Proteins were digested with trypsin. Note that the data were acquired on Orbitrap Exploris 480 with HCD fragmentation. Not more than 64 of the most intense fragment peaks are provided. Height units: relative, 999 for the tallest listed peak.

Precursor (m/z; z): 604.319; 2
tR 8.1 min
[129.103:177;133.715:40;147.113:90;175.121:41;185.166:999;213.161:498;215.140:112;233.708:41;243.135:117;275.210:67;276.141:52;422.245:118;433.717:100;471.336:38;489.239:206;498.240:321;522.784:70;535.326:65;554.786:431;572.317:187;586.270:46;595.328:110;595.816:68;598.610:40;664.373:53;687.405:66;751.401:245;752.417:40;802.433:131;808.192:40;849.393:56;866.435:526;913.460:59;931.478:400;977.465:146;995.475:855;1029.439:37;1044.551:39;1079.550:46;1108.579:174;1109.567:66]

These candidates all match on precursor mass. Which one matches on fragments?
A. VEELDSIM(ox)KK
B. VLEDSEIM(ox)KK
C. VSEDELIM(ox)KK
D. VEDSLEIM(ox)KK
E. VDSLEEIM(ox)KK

B, namely VLEDSEIM(ox)KK. b and y ions matched to peaks: 6 for A, 12 for B, 5 for C, 6 for D and 6 for E.

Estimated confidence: 99%
Labelled peaks: 185.166: a2, 995.475: y8, 866.435: y7, 213.161: b2, 554.786: y9²⁺, 931.478: y8-CH4SO, 498.240: y8²⁺, 751.401: y6, 489.239: y8-H2O²⁺, 572.317: parent-CH4SO²⁺, 129.103: y1-H2O, 977.465: y8-H2O, 802.433: y7-CH4SO, 422.245: y3, 243.135: int(LE), 215.140: int(LE-CO), 433.717: y7²⁺, 147.113: y1, 522.784: y9-CH4SO²⁺, 275.210: y2, 687.405: y6-CH4SO, 535.326: y4, 849.393: y7-NH3, 664.373: y5, 276.141: int(M(ox)K)